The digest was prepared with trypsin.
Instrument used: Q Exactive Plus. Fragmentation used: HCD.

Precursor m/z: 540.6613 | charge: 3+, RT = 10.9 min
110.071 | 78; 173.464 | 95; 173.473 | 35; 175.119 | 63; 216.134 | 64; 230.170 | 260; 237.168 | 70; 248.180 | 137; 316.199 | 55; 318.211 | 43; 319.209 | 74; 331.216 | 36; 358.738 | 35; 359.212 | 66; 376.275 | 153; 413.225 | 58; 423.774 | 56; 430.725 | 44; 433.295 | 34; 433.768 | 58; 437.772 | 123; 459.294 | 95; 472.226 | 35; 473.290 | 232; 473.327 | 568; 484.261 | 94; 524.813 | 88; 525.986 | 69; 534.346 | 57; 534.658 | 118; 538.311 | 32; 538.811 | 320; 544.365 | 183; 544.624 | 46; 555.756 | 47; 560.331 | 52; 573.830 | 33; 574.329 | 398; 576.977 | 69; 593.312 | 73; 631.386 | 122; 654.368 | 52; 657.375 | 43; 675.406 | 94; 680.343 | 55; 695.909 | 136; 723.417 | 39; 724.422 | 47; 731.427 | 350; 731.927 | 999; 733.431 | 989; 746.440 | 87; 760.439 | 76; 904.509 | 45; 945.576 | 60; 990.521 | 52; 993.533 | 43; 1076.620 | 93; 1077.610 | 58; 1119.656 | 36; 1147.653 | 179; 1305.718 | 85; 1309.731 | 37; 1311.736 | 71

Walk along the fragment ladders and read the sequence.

From precursor m/z 540.6613 and charge 3+, the neutral mass comes to 1618.962 Da.

y series read C-terminus first; origin at water plus a proton (19.018):
y1 376.275: +357.257 = K(+229.16)
y2 473.327: +97.052 = P
y3 544.365: +71.038 = A
y4 675.406: +131.041 = M
y5 746.440: +71.034 = A
y7 904.509: +158.069 = a gap that could be A + S, or G + T
What remains between the final y ion and the whole peptide (MH+)? 715.46 = a gap that could be E + K(+229.16), after taking off the terminal +229.16

b ions in order from the N-terminus, measured from a proton (1.007):
b1 359.212: +358.205 = E with the terminal +229.16
b? 945.576: +586.364 = a gap, left open
b? 1076.620: +131.044 = M
b? 1147.653: +71.033 = A
From the final b ion to the full peptide (MH+, water subtracted): 454.31 = a gap that could be K(+229.16) + P

Joining the ladders at b 359.212 and y 904.509: 357.26 = K(+229.16)

Together the steps give [TMT6plex]-EK[TMT6plex][158.069 Da]AMAPK[TMT6plex], with each open stretch written as its mass.

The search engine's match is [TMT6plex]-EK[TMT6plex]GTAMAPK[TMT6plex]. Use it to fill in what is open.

The gap of 158.069 is GT, calculated 158.069.
Whole peptide: calculated 1618.968 Da, measured 1618.962.

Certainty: 99%
Fragment annotation:
* 473.327 = y2
* 574.329 = b7^2
* 538.811 = b6^2
* 230.170 = cleaved tag
* 473.290 = b5^2
* 544.365 = y3
* 1147.653 = b7
* 376.275 = y1
* 437.772 = b4^2
* 631.386 = y8^2
* 534.658 = prec-H2O^3
* 675.406 = y4
* 1076.620 = b6
* 746.440 = y5
* 237.168 = y2^2
* 359.212 = b1
* 945.576 = b5
* 904.509 = y7
* 1119.656 = a7
* 331.216 = a1
* 358.738 = b2^2